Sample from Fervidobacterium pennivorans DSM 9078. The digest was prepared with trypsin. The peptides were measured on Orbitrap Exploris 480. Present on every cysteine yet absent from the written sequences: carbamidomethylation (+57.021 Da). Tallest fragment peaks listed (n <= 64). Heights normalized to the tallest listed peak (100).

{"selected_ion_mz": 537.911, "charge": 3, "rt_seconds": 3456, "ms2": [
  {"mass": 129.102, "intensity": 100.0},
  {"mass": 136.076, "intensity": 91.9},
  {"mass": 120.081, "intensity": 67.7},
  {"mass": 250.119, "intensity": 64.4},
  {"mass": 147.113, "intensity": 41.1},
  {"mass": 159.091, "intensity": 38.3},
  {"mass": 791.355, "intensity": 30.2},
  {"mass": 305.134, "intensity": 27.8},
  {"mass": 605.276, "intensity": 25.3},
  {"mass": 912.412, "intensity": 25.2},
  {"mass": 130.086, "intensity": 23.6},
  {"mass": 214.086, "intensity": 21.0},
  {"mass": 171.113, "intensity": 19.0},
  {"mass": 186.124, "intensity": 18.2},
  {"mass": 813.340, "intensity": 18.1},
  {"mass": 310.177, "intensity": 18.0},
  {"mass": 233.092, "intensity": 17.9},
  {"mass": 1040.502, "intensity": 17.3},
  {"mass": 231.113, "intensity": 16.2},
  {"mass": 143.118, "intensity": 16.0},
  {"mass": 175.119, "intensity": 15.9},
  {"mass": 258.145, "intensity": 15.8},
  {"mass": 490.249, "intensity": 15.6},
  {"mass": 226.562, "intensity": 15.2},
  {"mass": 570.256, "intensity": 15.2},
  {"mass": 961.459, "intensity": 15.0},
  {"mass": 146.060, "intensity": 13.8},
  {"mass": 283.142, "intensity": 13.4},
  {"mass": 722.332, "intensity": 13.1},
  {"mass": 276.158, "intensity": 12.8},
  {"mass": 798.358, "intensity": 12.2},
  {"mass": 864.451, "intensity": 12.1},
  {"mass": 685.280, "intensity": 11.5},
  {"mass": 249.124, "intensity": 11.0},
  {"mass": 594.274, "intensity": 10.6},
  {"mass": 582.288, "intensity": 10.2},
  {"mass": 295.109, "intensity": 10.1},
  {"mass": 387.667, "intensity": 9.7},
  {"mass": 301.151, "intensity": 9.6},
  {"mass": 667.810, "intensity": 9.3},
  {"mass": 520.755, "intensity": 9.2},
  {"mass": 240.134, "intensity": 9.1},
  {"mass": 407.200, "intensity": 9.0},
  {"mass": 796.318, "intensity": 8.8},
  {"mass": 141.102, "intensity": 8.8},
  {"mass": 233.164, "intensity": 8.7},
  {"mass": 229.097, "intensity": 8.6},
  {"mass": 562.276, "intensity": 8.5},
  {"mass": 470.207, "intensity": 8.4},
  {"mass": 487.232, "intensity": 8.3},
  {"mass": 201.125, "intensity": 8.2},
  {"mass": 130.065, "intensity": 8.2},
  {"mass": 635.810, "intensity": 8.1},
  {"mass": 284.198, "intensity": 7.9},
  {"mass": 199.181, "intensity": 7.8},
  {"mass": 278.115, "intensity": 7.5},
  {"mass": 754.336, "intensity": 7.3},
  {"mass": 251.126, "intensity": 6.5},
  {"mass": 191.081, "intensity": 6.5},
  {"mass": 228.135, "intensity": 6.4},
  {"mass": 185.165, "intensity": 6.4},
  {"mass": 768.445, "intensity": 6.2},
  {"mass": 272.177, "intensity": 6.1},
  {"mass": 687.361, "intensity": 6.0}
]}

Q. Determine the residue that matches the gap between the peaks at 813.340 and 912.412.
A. Between the peaks lies a gap of 99.072, matching valine (V), for which the residue mass is 99.068.

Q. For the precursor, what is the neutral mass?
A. First m/z − 1.00728, then × 3: 1610.711 Da.

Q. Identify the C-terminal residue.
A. K, that is, lysine.

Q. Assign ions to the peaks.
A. 147.113: y1; 276.158: y2; 407.200: y3; 570.256: y4; 685.280: y5; 813.340: y6; 912.412: y7; 1040.502: y8; 520.755: y8++; 594.274: y9++; 667.810: y10++; 278.115: b2; 129.102: y1-H2O; 130.086: y1-NH3; 258.145: y2-H2O; 796.318: y6-NH3; 562.276: y9-CH4SO++; 635.810: y10-CH4SO++; 250.119: a2; 228.135: int(VQ); 295.109: int(FM(ox)); 120.081: F immonium; 136.076: Y immonium

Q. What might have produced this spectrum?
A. NYFM(ox)KVQDYMEK [0.99]

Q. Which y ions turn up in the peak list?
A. y1, y2, y3, y4, y5, y6, y7, y8, y9 and y10.